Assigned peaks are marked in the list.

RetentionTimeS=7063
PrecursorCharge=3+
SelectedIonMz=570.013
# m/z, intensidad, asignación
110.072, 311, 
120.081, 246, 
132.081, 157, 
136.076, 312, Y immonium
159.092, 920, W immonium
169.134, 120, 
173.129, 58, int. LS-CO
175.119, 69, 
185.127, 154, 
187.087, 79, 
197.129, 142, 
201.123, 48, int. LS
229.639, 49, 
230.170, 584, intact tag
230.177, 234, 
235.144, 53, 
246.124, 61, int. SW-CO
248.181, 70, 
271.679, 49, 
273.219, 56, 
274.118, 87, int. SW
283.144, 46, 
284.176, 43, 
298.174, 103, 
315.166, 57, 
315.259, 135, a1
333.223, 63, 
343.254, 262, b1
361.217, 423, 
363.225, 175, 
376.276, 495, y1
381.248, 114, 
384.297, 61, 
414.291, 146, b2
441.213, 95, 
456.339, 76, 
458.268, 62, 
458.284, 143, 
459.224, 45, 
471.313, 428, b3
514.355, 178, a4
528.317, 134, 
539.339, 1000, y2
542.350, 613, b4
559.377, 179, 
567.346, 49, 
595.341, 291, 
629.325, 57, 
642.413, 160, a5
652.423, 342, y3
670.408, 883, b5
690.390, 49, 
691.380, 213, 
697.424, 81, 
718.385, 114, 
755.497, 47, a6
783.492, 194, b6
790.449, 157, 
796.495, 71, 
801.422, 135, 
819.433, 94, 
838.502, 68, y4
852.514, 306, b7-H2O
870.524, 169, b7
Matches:
* (+229.16)-LAGAQLSWLYK(+229.16) | 0.99
Calculated mass: 1707.0125 Da | Matched intensity: 60% | Bond coverage: 10 of 10 | Protein: Putative GTP-binding protein 6 (GTPBP6, O43824) | Species: Homo sapiens | Precursor neutral mass: 1707.017 Da

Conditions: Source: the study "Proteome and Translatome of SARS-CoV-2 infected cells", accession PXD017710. Source organism: Homo sapiens. Conditions of this sample: run type: fraction series; material: cells; fraction: 8. The peptides come from proteins digested with trypsin. Acquisition details: instrument Q Exactive HF, fragmentation HCD.